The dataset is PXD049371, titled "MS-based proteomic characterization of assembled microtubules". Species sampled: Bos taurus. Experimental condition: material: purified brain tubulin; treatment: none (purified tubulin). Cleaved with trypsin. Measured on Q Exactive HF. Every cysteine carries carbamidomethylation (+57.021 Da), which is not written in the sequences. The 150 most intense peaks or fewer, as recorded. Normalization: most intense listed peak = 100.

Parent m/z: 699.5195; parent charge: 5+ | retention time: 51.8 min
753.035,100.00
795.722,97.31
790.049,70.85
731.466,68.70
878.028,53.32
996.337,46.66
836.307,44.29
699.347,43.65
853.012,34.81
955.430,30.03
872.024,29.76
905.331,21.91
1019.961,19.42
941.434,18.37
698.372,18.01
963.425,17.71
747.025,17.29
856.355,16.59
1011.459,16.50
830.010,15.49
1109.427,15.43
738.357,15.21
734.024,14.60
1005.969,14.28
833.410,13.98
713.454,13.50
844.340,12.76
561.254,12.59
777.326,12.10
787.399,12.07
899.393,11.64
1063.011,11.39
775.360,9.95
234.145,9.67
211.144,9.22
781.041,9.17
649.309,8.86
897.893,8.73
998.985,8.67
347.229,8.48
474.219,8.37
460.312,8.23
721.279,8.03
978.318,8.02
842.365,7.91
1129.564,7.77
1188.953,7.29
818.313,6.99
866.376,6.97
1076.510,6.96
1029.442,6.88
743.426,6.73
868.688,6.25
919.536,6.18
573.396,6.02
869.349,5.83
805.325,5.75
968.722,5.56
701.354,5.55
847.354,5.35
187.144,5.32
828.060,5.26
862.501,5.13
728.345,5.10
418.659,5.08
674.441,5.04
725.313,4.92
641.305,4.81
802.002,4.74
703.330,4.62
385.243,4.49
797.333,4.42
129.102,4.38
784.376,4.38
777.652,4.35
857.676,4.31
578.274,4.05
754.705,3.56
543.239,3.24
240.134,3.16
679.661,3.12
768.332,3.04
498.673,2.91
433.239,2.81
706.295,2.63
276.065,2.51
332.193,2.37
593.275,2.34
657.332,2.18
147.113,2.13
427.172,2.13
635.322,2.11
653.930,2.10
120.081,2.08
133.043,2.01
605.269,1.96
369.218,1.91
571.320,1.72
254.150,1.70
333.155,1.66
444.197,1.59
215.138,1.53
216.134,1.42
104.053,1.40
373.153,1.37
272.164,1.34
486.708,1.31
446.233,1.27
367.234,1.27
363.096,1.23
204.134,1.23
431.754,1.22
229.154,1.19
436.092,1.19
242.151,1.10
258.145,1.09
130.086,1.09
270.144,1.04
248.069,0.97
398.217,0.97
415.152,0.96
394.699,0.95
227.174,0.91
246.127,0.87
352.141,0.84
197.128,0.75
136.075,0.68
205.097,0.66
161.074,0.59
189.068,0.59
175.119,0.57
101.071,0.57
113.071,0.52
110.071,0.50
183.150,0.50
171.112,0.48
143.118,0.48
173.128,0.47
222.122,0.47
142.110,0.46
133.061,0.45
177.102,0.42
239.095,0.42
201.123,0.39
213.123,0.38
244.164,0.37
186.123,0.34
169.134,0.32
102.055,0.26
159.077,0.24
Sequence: no confident match
Measured neutral mass: 3492.561 Da